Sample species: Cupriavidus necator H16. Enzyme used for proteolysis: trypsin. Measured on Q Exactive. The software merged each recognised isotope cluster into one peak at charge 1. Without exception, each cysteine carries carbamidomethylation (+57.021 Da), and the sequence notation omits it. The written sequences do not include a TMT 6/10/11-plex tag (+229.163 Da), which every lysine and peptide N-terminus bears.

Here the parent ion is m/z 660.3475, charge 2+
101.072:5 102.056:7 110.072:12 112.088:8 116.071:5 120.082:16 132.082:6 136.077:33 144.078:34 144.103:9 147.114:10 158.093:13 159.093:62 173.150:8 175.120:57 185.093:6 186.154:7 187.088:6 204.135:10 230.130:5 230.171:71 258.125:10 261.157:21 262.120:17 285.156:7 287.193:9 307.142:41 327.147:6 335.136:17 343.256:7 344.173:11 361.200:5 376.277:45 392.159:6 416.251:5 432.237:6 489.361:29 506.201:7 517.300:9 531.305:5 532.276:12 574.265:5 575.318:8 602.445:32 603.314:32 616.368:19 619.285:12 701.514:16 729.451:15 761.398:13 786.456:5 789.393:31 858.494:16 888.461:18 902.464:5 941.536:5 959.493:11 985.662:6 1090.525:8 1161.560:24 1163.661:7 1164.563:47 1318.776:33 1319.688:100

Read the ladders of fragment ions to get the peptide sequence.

Charge 2+ and m/z 660.3475 put the neutral mass of the precursor at 1318.680 Da.

y ions in order from the C-terminus, measured from water plus a proton (19.018):
y1 175.120: +156.102 = R
y2 361.200: +186.080 = W
y3 432.237: +71.037 = A
y4 531.305: +99.068 = V
y ion 902.464: +371.159 = an unread stretch
Difference between MH+ and the last y ion: 417.22 = possibly G + M, or S + T, after taking off the terminal +229.16 (order not shown)

From a start of one proton (1.007), the b ions read from the N-terminal end:
b1 287.193: +286.186 = G with the terminal +229.16
b3 532.276: +245.083 = possibly M + N (order not shown)
b4 603.314: +71.038 = A
b5 789.393: +186.079 = W
b6 888.461: +99.068 = V
b7 959.493: +71.032 = A
MH+ - H2O - last b ion: 342.18 = possibly R + W (order not shown)

Joining the ladders at b 287.193 and y 902.464: 131.04 = M
Joining the ladders at b 532.276 and y 902.464: 114.05 = N

Match: GMNAWVAWR, calculated mass 1318.681 Da.

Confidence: 99%
Peak labels:
175.12	y1
361.20	y2
432.24	y3
531.31	y4
902.46	y7
287.19	b1
532.28	b3
603.31	b4
789.39	b5
888.46	b6
959.49	b7
158.09	y1-NH3
344.17	y2-NH3
575.32	a4
761.40	a5
1319.69	prec
112.09	R-NH3 immonium
159.09	W immonium
230.17	cleaved tag